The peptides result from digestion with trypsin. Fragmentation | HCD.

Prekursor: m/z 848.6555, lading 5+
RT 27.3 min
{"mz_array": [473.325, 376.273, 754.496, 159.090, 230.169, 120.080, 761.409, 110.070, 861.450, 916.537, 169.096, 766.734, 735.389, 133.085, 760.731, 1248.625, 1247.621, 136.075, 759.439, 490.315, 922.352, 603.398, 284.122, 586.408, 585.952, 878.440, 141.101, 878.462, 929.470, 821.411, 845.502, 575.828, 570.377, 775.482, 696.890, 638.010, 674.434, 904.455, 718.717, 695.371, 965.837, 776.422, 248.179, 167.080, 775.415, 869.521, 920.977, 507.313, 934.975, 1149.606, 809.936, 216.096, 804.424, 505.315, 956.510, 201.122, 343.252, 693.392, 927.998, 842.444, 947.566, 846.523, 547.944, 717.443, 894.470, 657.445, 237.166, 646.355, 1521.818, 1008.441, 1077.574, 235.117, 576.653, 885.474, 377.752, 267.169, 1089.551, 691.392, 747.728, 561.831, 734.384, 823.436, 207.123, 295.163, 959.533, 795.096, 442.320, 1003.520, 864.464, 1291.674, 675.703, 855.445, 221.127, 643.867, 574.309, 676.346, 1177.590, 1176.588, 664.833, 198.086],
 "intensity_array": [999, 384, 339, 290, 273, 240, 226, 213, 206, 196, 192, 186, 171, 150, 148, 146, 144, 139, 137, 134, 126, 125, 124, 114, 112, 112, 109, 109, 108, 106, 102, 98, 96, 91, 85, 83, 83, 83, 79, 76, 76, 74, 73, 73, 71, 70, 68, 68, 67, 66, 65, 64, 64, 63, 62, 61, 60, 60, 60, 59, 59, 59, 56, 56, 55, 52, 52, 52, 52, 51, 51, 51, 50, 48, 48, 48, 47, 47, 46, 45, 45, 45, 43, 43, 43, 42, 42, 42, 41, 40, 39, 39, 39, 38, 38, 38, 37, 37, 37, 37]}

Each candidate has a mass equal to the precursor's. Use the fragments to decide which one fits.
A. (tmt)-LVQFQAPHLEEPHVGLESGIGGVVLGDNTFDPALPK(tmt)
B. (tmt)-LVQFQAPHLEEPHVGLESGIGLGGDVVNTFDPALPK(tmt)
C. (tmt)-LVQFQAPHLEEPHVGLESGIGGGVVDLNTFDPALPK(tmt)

Option C. Matches (b and y ions) = 33 for A, 32 for B and 36 for C.

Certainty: confident
Peaks accounted for: 110.070 (immonium H), 120.080 (immonium F), 141.101 (internal-AP-CO), 169.096 (internal-AP), 198.086 (internal-NT-H2O), 207.123 (internal-PH-CO), 216.096 (internal-NT), 230.169 (whole tag), 235.117 (internal-PH), 237.166 (y2^2), 284.122 (internal-DPA), 343.252 (b1), 376.273 (y1), 377.752 (y5^2), 442.320 (b2), 473.325 (y2), 570.377 (b3), 575.828 (b8^2), 586.408 (y3), 638.010 (b15^3), 657.445 (y4), 675.703 (b16^3), 696.890 (b10^2), 717.443 (b4), 718.717 (b17^3), 747.728 (b18^3), 754.496 (y5), 761.409 (b11^2), 766.734 (b19^3), 804.424 (b20^3), 809.936 (b12^2), 823.436 (b21^3), 842.444 (b22^3), 845.502 (b5), 861.450 (b23^3), 869.521 (y6), 878.462 (b13^2), 894.470 (b24^3), 916.537 (b6), 927.998 (b14^2), 956.510 (b15^2), 965.837 (b26^3), 1077.574 (b17^2), 1149.606 (b19^2), 1291.674 (b23^2), 1521.818 (b11)
Probable co-eluting peptide: (tmt)-IDSTISQDSAWYTATAINK(tmt) [z=3] - 490.315 (y2), 603.398 (y3), 646.355 (b4), 674.434 (y4), 759.439 (b5), 775.482 (y5), 846.523 (y6), 947.566 (y7), 1089.551 (b8), 1176.588 (b9), 1247.621 (b10)